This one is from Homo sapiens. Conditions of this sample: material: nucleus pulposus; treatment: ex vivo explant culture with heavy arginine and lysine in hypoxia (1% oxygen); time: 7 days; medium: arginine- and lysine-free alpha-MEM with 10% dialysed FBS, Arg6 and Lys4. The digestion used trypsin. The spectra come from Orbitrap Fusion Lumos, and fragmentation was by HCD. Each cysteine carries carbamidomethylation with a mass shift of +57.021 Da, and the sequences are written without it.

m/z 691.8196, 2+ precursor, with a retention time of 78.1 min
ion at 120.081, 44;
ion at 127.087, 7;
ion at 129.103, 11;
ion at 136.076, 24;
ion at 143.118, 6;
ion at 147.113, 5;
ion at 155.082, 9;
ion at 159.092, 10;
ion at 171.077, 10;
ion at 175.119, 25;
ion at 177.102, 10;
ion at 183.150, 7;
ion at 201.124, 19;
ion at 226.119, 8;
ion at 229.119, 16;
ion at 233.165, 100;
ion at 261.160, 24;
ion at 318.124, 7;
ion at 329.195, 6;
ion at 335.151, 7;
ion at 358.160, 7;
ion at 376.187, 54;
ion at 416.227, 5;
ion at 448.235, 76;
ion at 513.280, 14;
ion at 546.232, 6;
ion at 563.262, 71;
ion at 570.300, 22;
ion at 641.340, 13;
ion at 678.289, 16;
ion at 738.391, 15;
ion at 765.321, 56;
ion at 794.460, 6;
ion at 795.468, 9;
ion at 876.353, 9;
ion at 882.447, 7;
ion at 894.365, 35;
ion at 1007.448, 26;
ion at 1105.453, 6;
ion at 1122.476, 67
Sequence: FIDLESDN[Deamidated]LCR
Reliability: secure
Competing matches: n/a
PTMs: deamidation on N8
Elemental formula: C58H91N15O22S
Calculated monoisotopic mass: 1381.6184 Da
Mass error: +4.5 ppm
Matched intensity: 77%
Species: Homo sapiens
Precursor neutral mass: 1381.625 Da
Order not fixed by the main ion series: F1-I2
Interpreted peaks: 120.081 F immonium, 175.119 y1, 201.124 internal ID-CO, 229.119 internal ID, 233.165 a2, 261.160 b2, 318.124 y2-NH3, 335.151 y2, 358.160 internal DLE, 376.187 b3, 448.235 y3, 546.232 y4-NH3, 563.262 y4, 678.289 y5, 765.321 y6, 876.353 y7-H2O, 894.365 y7, 1007.448 y8, 1105.453 y9-NH3, 1122.476 y9